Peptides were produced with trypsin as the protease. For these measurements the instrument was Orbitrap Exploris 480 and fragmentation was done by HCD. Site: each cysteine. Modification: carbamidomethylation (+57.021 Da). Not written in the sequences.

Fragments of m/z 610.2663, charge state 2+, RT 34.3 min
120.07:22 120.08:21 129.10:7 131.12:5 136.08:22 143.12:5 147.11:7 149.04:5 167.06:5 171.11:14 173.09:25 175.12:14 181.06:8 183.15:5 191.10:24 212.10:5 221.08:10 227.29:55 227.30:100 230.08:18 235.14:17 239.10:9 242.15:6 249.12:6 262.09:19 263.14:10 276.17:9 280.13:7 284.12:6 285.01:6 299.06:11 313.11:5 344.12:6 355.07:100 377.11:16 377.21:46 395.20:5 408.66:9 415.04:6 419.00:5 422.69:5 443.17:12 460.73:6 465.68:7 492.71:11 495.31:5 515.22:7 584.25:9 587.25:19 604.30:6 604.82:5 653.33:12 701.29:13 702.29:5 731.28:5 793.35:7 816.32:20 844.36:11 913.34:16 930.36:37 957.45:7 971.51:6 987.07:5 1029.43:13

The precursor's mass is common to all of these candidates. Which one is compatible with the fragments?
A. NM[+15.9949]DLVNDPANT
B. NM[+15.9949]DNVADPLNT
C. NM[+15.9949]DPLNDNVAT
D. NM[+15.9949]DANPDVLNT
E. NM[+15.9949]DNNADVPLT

C, that is, NM[+15.9949]DPLNDNVAT.

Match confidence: very strong, 99%
Marked peaks:
- y1, 120.07
- y2, 191.10
- b2, 262.09
- b3, 377.11
- b5, 587.25
- b6, 701.29
- b7, 816.32
- b8, 930.36
- b9, 1029.43
- y2-H2O, 173.09
- b3-CH4SO, 313.11
- b8-NH3, 913.34
- internal-NDN, 344.12
- internal-PLNDNV, 653.33